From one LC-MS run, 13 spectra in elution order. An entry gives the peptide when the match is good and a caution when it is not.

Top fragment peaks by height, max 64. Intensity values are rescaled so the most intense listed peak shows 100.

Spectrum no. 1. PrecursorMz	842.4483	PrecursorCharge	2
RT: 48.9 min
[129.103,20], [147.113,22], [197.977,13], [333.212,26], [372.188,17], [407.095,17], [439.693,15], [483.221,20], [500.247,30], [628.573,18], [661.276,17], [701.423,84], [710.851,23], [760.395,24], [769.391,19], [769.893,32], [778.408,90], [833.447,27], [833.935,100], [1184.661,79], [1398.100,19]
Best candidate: KNEQPEKEPGTLSVK - very likely, 90%
Explained peaks:
m/z 147.113: y1
m/z 333.212: y3
m/z 701.423: y7
m/z 1184.661: y11
m/z 778.408: y14^2+
m/z 372.188: b3
m/z 500.247: b4
m/z 769.391: b14^2+
m/z 129.103: y1-H2O
m/z 769.893: y14-NH3^2+
m/z 483.221: b4-NH3
m/z 710.851: b13-H2O^2+
m/z 760.395: b14-H2O^2+
m/z 833.447: p-H2O^2+
m/z 833.935: p-NH3^2+

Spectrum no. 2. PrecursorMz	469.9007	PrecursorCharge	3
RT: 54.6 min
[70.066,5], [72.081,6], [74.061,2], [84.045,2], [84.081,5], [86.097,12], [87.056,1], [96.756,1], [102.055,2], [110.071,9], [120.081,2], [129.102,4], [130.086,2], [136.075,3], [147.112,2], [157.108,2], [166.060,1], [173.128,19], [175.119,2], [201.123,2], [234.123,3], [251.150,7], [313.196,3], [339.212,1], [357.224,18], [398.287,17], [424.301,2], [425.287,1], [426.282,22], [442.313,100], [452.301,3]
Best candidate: SLLHQVDTDHDK - toss-up, 60%
Explained peaks:
m/z 147.112: y1
m/z 74.061: y1^2+
m/z 201.123: b2
m/z 129.102: y1-H2O
m/z 130.086: y1-NH3
m/z 173.128: a2
m/z 72.081: V immonium
m/z 84.045: Q-NH3 immonium
m/z 84.081: K-NH3 immonium
m/z 86.097: L/I immonium
m/z 110.071: H immonium

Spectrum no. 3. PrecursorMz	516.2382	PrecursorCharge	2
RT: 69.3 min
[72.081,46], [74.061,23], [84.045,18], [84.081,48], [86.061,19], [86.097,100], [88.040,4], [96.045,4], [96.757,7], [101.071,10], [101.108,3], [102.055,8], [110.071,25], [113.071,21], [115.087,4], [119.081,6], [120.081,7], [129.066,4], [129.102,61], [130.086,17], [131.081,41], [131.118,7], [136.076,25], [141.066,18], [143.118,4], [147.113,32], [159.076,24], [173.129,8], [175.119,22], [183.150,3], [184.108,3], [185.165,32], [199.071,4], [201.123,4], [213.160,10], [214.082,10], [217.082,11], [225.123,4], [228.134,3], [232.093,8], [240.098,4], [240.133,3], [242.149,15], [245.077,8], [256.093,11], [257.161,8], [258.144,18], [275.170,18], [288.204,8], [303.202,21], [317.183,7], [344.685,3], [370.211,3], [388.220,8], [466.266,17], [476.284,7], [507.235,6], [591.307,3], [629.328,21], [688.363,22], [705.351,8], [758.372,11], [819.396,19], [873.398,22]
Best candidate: GTDEYYGVK - near certain, 99%
Explained peaks:
m/z 147.113: y1
m/z 303.202: y3
m/z 466.266: y4
m/z 629.328: y5
m/z 758.372: y6
m/z 873.398: y7
m/z 159.076: b2
m/z 129.102: y1-H2O
m/z 130.086: y1-NH3
m/z 225.123: y4-NH3^2+
m/z 141.066: b2-H2O
m/z 256.093: b3-H2O
m/z 131.081: a2
m/z 507.235: p-H2O^2+
m/z 72.081: V immonium
m/z 74.061: T immonium
m/z 84.045: E-H2O immonium
m/z 84.081: K-NH3 immonium
m/z 88.040: D immonium
m/z 101.108: K immonium
m/z 102.055: E immonium
m/z 136.076: Y immonium

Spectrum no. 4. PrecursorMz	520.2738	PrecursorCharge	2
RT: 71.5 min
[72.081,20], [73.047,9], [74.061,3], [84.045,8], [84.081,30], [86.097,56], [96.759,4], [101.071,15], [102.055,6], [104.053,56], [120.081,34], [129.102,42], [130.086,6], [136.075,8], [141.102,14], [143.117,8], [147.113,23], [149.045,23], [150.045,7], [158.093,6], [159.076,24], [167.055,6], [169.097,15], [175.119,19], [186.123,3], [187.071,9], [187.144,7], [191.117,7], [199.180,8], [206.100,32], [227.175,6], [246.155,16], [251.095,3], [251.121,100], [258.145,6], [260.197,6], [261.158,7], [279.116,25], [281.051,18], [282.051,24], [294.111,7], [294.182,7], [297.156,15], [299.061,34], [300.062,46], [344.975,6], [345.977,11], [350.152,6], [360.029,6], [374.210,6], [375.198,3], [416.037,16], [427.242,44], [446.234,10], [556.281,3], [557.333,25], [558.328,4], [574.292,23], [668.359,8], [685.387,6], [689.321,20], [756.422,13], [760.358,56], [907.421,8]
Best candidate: DAPAQPALEK - near certain, 99%
Explained peaks:
m/z 147.113: y1
m/z 557.333: y5
m/z 685.387: y6
m/z 756.422: y7
m/z 427.242: y8^2+
m/z 187.071: b2
m/z 129.102: y1-H2O
m/z 130.086: y1-NH3
m/z 258.145: y2-H2O
m/z 668.359: y6-NH3
m/z 159.076: a2
m/z 84.045: E-H2O immonium
m/z 84.081: K-NH3 immonium
m/z 86.097: L/I immonium
m/z 101.071: Q immonium
m/z 102.055: E immonium
Likely interfering peptide: MFADQAEAR [z=2] - y1 175.119, y2 246.155, b2 279.116, b3 350.152, y3 375.198, y4 446.234, y5 574.292, y6 689.321, y7 760.358, y8 907.421

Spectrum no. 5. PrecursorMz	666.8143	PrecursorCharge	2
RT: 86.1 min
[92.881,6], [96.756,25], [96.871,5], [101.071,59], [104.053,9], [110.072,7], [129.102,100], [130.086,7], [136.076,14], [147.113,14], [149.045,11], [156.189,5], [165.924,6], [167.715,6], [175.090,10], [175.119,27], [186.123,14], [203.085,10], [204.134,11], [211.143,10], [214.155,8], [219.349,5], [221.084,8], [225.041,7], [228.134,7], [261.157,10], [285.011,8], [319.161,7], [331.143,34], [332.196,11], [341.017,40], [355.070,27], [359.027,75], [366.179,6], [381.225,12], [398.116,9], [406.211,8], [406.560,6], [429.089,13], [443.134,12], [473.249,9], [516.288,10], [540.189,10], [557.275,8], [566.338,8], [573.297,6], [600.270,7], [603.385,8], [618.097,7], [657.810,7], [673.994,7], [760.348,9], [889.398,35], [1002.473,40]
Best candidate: MAQIEDEGNVAR - near certain, 99%
Explained peaks:
m/z 175.119: y1
m/z 516.288: y5
m/z 760.348: y7
m/z 889.398: y8
m/z 1002.473: y9
m/z 203.085: b2
m/z 331.143: b3
m/z 175.090: a2
m/z 657.810: p-H2O^2+
m/z 101.071: Q immonium
m/z 104.053: M immonium

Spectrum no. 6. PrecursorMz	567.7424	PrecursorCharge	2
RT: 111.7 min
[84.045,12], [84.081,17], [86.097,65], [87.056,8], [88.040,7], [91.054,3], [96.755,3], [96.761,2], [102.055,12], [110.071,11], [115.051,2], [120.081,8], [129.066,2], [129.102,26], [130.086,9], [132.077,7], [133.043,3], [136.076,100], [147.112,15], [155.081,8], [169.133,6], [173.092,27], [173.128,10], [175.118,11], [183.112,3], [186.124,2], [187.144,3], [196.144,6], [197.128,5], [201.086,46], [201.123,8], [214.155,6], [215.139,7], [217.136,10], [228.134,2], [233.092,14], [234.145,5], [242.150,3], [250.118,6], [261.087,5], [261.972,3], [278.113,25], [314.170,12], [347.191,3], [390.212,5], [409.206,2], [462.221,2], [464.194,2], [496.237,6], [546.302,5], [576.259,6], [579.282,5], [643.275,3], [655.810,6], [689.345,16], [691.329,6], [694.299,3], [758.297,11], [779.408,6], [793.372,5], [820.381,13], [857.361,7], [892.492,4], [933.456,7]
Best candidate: YNVDM(+15.99)SFDK - near certain, 99%
Explained peaks:
m/z 147.112: y1
m/z 409.206: y3
m/z 496.237: y4
m/z 643.275: y5
m/z 758.297: y6
m/z 857.361: y7
m/z 278.113: b2
m/z 129.102: y1-H2O
m/z 130.086: y1-NH3
m/z 694.299: y6-CH4SO
m/z 793.372: y7-CH4SO
m/z 261.087: b2-NH3
m/z 250.118: a2
m/z 84.081: K-NH3 immonium
m/z 87.056: N immonium
m/z 88.040: D immonium
m/z 120.081: F immonium
m/z 136.076: Y immonium

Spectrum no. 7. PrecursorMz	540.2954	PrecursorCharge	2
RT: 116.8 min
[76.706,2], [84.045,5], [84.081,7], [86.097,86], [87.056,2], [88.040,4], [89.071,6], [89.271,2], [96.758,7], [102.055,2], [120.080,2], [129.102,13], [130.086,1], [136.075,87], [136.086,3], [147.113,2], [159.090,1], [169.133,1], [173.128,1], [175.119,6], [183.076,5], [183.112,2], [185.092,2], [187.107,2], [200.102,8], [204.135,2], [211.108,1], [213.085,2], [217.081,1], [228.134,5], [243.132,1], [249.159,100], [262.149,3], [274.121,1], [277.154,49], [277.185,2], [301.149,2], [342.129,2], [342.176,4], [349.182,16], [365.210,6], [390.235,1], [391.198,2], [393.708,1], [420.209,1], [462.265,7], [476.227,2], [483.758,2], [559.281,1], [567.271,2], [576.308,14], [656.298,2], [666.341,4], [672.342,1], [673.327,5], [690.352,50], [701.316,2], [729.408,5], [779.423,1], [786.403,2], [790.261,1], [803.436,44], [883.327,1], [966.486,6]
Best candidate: LYINNLSSR - near certain, 99%
Explained peaks:
m/z 175.119: y1
m/z 262.149: y2
m/z 349.182: y3
m/z 462.265: y4
m/z 576.308: y5
m/z 690.352: y6
m/z 803.436: y7
m/z 966.486: y8
m/z 483.758: y8^2+
m/z 277.154: b2
m/z 390.235: b3
m/z 559.281: y5-NH3
m/z 672.342: y6-H2O
m/z 673.327: y6-NH3
m/z 786.403: y7-NH3
m/z 393.708: y7-NH3^2+
m/z 249.159: a2
m/z 228.134: int. IN
m/z 342.176: int. INN
m/z 391.198: int. YIN
m/z 86.097: L/I immonium
m/z 87.056: N immonium
m/z 136.075: Y immonium

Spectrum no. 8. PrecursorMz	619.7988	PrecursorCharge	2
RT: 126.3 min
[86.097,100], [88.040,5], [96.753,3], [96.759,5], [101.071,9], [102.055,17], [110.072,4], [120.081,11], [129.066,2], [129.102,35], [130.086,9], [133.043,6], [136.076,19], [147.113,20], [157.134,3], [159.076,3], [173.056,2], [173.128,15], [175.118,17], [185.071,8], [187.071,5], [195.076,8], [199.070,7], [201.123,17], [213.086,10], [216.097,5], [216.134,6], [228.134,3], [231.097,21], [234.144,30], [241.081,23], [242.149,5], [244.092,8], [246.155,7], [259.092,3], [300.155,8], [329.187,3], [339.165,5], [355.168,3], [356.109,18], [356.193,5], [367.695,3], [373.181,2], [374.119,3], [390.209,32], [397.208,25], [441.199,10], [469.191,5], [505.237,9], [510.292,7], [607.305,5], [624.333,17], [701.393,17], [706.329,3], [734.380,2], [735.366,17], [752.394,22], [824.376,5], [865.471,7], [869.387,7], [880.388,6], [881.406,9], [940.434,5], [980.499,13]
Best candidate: EEDLQNLYSK - near certain, 99%
Explained peaks:
m/z 147.113: y1
m/z 234.144: y2
m/z 397.208: y3
m/z 510.292: y4
m/z 624.333: y5
m/z 752.394: y6
m/z 865.471: y7
m/z 980.499: y8
m/z 259.092: b2
m/z 374.119: b3
m/z 129.102: y1-H2O
m/z 130.086: y1-NH3
m/z 216.134: y2-H2O
m/z 607.305: y5-NH3
m/z 734.380: y6-H2O
m/z 735.366: y6-NH3
m/z 367.695: y6-H2O^2+
m/z 241.081: b2-H2O
m/z 356.109: b3-H2O
m/z 469.191: b4-H2O
m/z 824.376: b7-H2O
m/z 102.055: a1
m/z 231.097: a2
m/z 228.134: int. NL
m/z 242.149: int. LQ
m/z 356.193: int. LQN
m/z 86.097: L/I immonium
m/z 88.040: D immonium
m/z 101.071: Q immonium
m/z 136.076: Y immonium

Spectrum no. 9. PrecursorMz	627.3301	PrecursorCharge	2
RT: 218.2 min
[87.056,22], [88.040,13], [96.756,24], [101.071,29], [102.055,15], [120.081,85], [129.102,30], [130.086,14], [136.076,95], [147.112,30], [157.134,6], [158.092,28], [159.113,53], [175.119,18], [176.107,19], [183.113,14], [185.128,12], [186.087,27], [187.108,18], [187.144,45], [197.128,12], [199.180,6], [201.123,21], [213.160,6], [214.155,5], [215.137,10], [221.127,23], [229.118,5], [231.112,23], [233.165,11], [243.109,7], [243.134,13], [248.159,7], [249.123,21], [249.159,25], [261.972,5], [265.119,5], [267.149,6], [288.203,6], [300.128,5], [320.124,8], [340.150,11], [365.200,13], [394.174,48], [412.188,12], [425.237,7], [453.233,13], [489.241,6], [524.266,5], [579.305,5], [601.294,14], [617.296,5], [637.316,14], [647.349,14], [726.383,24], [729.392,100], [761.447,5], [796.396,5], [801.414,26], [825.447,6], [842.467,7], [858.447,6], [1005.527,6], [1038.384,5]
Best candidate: (-17.03)-QVEIALQENAR - very likely, 90%
Explained peaks:
m/z 175.119: y1
m/z 489.241: y4
m/z 617.296: y5
m/z 801.414: y7
m/z 340.150: b3
m/z 453.233: b4
m/z 524.266: b5
m/z 158.092: y1-NH3
m/z 183.113: a2
m/z 425.237: a4
m/z 87.056: N immonium
m/z 101.071: Q immonium
m/z 102.055: E immonium

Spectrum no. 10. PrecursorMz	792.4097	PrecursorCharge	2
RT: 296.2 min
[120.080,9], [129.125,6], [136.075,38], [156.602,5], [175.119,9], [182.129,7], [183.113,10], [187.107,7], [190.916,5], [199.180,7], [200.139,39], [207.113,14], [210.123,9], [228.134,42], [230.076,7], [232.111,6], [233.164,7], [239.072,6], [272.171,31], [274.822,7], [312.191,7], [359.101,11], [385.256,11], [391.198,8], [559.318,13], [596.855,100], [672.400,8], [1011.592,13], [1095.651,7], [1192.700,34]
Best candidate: (-17.03)-QSC(+57.02)LTGTQLNILPR - very likely, 90%
Explained peaks:
m/z 175.119: y1
m/z 272.171: y2
m/z 385.256: y3
m/z 1011.592: y9
m/z 359.101: b3

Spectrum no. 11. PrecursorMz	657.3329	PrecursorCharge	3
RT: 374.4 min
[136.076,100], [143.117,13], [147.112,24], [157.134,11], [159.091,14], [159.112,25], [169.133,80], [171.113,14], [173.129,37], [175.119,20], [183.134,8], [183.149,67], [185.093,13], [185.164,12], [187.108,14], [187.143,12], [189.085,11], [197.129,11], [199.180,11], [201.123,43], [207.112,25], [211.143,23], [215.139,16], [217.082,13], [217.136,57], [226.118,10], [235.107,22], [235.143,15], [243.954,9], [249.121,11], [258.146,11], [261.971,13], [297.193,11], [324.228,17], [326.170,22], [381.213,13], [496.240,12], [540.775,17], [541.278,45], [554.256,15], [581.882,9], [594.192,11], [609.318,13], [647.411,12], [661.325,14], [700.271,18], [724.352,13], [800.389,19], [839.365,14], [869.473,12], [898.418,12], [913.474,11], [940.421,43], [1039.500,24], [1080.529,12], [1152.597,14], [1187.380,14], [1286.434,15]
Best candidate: AGTIFDNVLVTDDIDYAK - near certain, 99%
Explained peaks:
m/z 147.112: y1
m/z 381.213: y3
m/z 496.240: y4
m/z 609.318: y5
m/z 724.352: y6
m/z 839.365: y7
m/z 940.421: y8
m/z 1039.500: y9
m/z 1152.597: y10
m/z 201.123: y2-NH3
m/z 800.389: b8-H2O
m/z 913.474: b9-H2O
m/z 136.076: Y immonium

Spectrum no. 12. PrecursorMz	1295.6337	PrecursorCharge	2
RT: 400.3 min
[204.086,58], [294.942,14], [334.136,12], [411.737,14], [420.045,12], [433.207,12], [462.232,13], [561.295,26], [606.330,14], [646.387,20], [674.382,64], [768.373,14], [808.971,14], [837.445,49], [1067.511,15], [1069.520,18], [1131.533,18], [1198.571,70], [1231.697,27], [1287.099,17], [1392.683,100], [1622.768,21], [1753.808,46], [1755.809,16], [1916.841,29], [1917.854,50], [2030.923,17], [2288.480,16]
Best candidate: KGFEVIYMTEPIDEYC(+57.02)VQQLK - very likely, 90%
Explained peaks:
m/z 1067.511: y8
m/z 1392.683: y11
m/z 1622.768: y13
m/z 1753.808: y14
m/z 1916.841: y15
m/z 462.232: b4
m/z 561.295: b5
m/z 674.382: b6
m/z 837.445: b7
m/z 1069.520: b9
m/z 1198.571: b10
m/z 646.387: a6
m/z 1287.099: p-NH3^2+
m/z 334.136: int. GFE
m/z 433.207: int. GFEV
m/z 1917.854: y15 13C

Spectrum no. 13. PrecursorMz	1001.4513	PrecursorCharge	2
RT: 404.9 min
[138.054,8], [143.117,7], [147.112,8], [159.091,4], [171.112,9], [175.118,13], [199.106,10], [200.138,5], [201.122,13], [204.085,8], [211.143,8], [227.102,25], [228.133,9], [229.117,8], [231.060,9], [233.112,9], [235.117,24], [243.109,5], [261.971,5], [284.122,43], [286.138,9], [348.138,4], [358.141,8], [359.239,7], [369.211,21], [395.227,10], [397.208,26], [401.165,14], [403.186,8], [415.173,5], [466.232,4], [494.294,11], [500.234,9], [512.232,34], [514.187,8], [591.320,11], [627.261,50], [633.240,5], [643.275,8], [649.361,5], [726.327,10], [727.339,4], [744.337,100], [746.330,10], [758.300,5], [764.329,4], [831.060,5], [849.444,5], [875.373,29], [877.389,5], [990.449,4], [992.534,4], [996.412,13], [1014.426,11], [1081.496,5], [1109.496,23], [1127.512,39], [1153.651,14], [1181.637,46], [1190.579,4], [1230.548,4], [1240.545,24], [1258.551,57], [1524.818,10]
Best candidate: HPWDDISYIMPEGLDDV - very likely, 90%
Explained peaks:
m/z 233.112: y2
m/z 348.138: y3
m/z 744.337: y7
m/z 875.373: y8
m/z 235.117: b2
m/z 764.329: b6
m/z 1014.426: b8
m/z 1127.512: b9
m/z 1258.551: b10
m/z 500.234: y5-H2O
m/z 726.327: y7-H2O
m/z 403.186: b3-H2O
m/z 633.240: b5-H2O
m/z 996.412: b8-H2O
m/z 1109.496: b9-H2O
m/z 1240.545: b10-H2O
m/z 1230.548: a10
m/z 143.117: int. GL-CO
m/z 171.112: int. GL
m/z 199.106: int. PE-CO
m/z 201.122: int. IS
m/z 227.102: int. PE
m/z 229.117: int. DI
m/z 231.060: int. DD
m/z 284.122: int. PEG
m/z 286.138: int. GLD
m/z 358.141: int. MPE
m/z 397.208: int. PEGL
m/z 401.165: int. GLDD
m/z 512.232: int. PEGLD
m/z 514.187: int. PWDD
m/z 627.261: int. PEGLDD
m/z 159.091: W immonium

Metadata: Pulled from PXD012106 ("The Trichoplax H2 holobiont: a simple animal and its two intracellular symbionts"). Sample species: Trichoplax sp. H2. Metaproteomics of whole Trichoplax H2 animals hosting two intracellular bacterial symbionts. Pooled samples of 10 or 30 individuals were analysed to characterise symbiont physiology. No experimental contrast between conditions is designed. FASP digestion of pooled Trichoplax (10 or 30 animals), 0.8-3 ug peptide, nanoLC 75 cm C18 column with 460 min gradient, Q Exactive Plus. The sample: material: whole animals. Digestion was done with trypsin. For these spectra the fragmentation method was HCD.